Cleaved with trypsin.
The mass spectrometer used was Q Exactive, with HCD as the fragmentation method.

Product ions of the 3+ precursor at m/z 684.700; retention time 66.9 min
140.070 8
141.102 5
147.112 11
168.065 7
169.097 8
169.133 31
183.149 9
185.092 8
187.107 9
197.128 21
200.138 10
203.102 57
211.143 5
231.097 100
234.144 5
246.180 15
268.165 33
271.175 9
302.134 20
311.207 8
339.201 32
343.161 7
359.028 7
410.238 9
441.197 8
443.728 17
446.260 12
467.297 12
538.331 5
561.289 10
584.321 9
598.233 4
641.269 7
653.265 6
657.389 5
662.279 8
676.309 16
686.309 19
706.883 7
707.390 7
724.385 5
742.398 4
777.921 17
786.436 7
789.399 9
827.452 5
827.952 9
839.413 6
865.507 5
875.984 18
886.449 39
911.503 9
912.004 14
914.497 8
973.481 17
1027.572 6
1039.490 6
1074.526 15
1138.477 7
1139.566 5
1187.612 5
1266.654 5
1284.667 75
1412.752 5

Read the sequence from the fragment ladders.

Neutral precursor mass: 2051.078 Da, from m/z 684.700 at charge 3+.

Here is the y series, read from the C-terminus and starting from water plus a proton (19.018):
y1 147.112: +128.094 = K
y2 246.180: +99.068 = V
y4 446.260: +200.080 = perhaps A + E, or C + P (order unknown)
y5 561.289: +115.029 = D
y6 676.309: +115.020 = D
y7 789.399: +113.090 = L/I
y8 886.449: +97.050 = P
y9 973.481: +87.032 = S
y10 1074.526: +101.045 = T
y11 1187.612: +113.086 = L/I
y12 1284.667: +97.055 = P
y13 1412.752: +128.085 = K
Step from the final y ion to the whole peptide (MH+): 639.33 = a stretch of undetermined residues

b ladder from the N-terminus, baseline proton = 1.007:
b2 231.097: +230.090 = perhaps E + T, or M + V (order unknown)
b3 302.134: +71.037 = A

Between the cleavages of b 302.134 and y 1412.752, by the precursor mass: 338.21 = a stretch of undetermined residues

Partial sequence: <gap 230.090>A<gap 338.21>KPLTSPLDD<gap 200.080>VK. Leu and Ile weigh the same, so both are written L.

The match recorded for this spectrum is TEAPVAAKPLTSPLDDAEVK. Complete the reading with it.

- TE: calculated 230.090, observed 230.090
- PVAA: calculated 338.195, observed 338.21
- AE: calculated 200.080, observed 200.080
Calculated mass 2051.079 Da; observed 2051.078 Da.

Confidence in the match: near certain
Fragment matches: [(141.102, "internal-AP-28"), (147.112, "y1"), (169.097, "internal-AP"), (169.133, "internal-PV-28"), (183.149, "internal-PL-28"), (185.092, "internal-SP"), (197.128, "internal-PV"), (200.138, "internal-AK"), (203.102, "a2"), (211.143, "internal-PL"), (231.097, "b2"), (246.180, "y2"), (268.165, "internal-APV"), (271.175, "internal-AAK"), (302.134, "b3"), (339.201, "internal-APVA"), (441.197, "internal-PLDD"), (443.728, "y8^2"), (446.260, "y4"), (467.297, "internal-PVAAK"), (561.289, "y5"), (584.321, "y17^3"), (676.309, "y6"), (706.883, "y13^2"), (707.390, "y13^2 13C"), (742.398, "y14^2"), (777.921, "y15^2"), (789.399, "y7"), (827.452, "y16^2"), (827.952, "y16^2 13C"), (875.984, "y17^2"), (886.449, "y8"), (911.503, "y18^2"), (912.004, "y18^2 13C"), (973.481, "y9"), (1074.526, "y10"), (1187.612, "y11"), (1266.654, "y12-18"), (1284.667, "y12"), (1412.752, "y13")]